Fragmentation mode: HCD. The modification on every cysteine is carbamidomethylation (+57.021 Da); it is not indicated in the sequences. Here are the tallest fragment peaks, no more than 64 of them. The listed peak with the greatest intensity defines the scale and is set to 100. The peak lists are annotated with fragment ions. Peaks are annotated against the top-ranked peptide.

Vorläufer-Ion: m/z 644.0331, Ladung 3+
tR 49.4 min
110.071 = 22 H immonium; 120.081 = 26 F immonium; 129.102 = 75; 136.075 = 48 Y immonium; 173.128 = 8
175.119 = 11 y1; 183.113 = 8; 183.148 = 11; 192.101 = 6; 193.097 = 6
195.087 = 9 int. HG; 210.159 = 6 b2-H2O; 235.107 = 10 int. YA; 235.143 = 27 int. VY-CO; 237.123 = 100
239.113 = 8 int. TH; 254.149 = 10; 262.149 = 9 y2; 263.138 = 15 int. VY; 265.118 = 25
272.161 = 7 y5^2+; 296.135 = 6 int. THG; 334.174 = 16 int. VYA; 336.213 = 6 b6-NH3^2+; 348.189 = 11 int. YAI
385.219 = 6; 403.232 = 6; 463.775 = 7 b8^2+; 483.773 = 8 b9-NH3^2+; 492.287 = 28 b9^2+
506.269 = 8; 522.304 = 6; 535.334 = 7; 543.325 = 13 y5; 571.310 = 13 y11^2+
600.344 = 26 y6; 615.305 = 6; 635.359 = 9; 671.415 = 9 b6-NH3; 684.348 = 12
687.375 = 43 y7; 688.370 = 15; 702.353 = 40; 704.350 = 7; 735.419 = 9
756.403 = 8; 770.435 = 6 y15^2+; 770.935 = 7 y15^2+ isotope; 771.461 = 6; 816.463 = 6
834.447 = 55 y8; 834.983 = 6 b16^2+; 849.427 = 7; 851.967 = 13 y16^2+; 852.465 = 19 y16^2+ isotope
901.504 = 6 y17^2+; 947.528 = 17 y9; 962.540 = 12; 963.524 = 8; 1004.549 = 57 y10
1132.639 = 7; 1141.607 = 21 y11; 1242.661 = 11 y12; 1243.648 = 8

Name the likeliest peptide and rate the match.
KVYAILTHGIFSGPAISR
Confidence in the match: 99%

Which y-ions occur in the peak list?
y1, y2, y5, y6, y7, y8, y9, y10, y11, y12, y15, y16 and y17.